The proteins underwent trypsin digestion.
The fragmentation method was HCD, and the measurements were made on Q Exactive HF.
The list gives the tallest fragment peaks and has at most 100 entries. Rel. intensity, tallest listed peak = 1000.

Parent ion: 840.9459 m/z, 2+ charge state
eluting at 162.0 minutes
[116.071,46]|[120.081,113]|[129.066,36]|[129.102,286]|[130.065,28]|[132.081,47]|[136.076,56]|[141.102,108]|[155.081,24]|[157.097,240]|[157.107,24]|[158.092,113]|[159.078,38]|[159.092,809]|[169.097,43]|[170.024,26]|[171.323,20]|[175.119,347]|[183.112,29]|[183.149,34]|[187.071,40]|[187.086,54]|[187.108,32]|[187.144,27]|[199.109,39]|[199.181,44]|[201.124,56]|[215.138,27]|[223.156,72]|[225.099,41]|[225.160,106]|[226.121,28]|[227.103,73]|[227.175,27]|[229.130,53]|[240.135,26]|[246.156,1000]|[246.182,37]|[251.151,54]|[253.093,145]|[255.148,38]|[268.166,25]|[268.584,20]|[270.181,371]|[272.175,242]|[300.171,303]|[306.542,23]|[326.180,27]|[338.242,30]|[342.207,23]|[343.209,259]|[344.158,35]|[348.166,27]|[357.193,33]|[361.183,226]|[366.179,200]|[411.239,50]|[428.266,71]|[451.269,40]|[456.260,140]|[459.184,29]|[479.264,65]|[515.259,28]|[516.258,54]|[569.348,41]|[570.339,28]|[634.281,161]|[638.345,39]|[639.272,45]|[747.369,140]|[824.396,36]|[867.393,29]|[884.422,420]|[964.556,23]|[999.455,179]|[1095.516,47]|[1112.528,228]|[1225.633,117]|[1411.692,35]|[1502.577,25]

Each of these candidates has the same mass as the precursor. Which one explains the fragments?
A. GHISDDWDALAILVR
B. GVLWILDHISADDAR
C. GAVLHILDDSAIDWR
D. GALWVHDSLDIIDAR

Choice B (GVLWILDHISADDAR). Matched ions (b and y): 1 for A, 14 for B, 3 for C and 4 for D.

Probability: 0.99
Peak assignments:
175.119	y1
246.156	y2
361.183	y3
634.281	y6
747.369	y7
884.422	y8
999.455	y9
1112.528	y10
1225.633	y11
1411.692	y12
157.097	b2
270.181	b3
456.260	b4
569.348	b5
157.107	y1-H2O
158.092	y1-NH3
229.130	y2-NH3
344.158	y3-NH3
459.184	y4-NH3
867.393	y8-NH3
1095.516	y10-NH3
129.102	a2
428.266	a4
159.078	internal-SA
183.112	internal-IS-H2O
187.071	internal-AD
199.181	internal-IL-CO
201.124	internal-IS
223.156	internal-HI-CO
225.099	internal-DH-CO
227.175	internal-IL
251.151	internal-HI
253.093	internal-DH
272.175	internal-LW-CO
300.171	internal-LW
366.179	internal-LDH
479.264	internal-ILDH
159.092	Imm-W